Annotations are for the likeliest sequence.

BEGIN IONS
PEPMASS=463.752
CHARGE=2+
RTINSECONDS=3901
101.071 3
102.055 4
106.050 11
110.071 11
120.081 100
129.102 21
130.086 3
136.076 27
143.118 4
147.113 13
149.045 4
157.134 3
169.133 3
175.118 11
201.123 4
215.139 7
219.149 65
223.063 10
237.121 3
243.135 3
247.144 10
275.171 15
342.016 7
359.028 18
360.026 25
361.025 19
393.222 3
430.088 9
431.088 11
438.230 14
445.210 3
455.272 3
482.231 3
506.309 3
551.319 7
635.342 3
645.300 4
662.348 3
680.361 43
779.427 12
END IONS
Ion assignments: 147.113 y1+, 275.171 y3+, 438.230 y4+, 551.319 y5+, 680.361 y6+, 779.427 y7+, 247.144 b2+, 129.102 y1-H2O+, 130.086 y1-NH3+, 201.123 y2-NH3+, 662.348 y6-H2O+, 219.149 a2+, 215.139 EI-CO internal, 243.135 EI internal, 102.055 E immonium, 120.081 F immonium, 136.076 Y immonium
Assignment: FVEIYGAK
Match confidence: 99%
Molecular formula: C45H67N9O12
Calculated mass: 925.4909 Da
Explained intensity: 67%
Stretches of unproven order: G6-A7

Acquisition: Peptides were produced with trypsin as the protease. MS2 spectra: HCD, acquired on Q Exactive HF.